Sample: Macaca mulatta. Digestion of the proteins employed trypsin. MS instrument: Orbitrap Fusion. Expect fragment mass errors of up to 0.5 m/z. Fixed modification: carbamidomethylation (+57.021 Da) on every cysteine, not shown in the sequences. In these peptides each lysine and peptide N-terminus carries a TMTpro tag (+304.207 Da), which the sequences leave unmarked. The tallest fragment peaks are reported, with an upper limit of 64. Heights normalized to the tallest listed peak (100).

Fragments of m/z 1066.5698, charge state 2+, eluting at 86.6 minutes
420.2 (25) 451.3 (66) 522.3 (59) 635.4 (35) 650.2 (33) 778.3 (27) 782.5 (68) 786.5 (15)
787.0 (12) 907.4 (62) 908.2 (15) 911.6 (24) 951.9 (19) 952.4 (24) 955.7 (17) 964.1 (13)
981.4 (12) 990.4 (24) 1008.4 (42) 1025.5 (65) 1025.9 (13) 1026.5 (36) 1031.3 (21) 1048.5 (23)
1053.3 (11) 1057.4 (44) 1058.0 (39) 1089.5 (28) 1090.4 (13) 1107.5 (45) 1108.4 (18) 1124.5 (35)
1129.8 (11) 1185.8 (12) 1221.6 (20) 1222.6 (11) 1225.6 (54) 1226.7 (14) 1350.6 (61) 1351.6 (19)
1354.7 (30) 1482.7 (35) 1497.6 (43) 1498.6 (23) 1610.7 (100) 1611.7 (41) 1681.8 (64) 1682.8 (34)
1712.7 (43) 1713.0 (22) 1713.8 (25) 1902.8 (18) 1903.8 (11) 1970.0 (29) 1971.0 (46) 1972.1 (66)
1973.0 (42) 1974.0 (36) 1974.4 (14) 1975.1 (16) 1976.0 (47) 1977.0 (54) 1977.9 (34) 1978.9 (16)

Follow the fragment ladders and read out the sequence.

The precursor at m/z 1066.5698, charge 2+, has a neutral mass of 2131.125 Da.

y series read C-terminus first; origin at water plus a proton (19.018):
y1 451.3: +432.3 = K(+304.21)
y2 522.3: +71.0 = A
y3 635.4: +113.1 = L/I
y4 782.5: +147.1 = F
y5 911.6: +129.1 = E
y6 1025.5: +113.9 = N
y7 1124.5: +99.0 = V
y8 1225.6: +101.1 = T
y9 1354.7: +129.1 = E
y10 1482.7: +128.0 = Q
y12 1712.7: +230.0 = a gap (could be D + D, or E + T, or M + V, in either order)
Subtracting the last y ion from MH+: 419.4 = D with the terminal +304.21

b ions read from the N-terminal end; the starting point is a proton (1.007):
b1 420.2: +419.2 = D with the terminal +304.21
b3 650.2: +230.0 = a gap (could be D + D, or E + T, or M + V, in either order)
b4 778.3: +128.1 = Q
b5 907.4: +129.1 = E
b6 1008.4: +101.0 = T
b7 1107.5: +99.1 = V
b8 1221.6: +114.1 = N
b9 1350.6: +129.0 = E
b10 1497.6: +147.0 = F
b11 1610.7: +113.1 = L/I
b12 1681.8: +71.1 = A
Going from the last b ion to the whole peptide (MH+ minus water): 432.3 = K(+304.21)

Reading, N- to C-terminus: D[gap 230.0]QETVNEFLAK (unresolved stretches are given as masses). L stands for leucine or isoleucine, which have the same mass.

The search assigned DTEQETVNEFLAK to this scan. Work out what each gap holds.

230.0 = TE (calculated 230.090)
Peptide mass: 2131.129 Da (calculated).

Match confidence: confident
Marked peaks: 420.2 = b1 | 451.3 = y1 | 522.3 = y2 | 635.4 = y3 | 650.2 = b3 | 778.3 = b4 | 782.5 = y4 | 907.4 = b5 | 908.2 = b5 13C | 911.6 = y5 | 990.4 = b6-H2O | 1008.4 = b6 | 1025.5 = y6 | 1057.4 = parent-H2O++ | 1089.5 = b7-H2O | 1107.5 = b7 | 1108.4 = b7 13C | 1124.5 = y7 | 1221.6 = b8 | 1222.6 = b8 13C | 1225.6 = y8 | 1226.7 = y8 13C | 1350.6 = b9 | 1351.6 = b9 13C | 1354.7 = y9 | 1482.7 = y10 | 1497.6 = b10 | 1498.6 = b10 13C | 1610.7 = b11 | 1681.8 = b12 | 1682.8 = b12 13C | 1712.7 = y12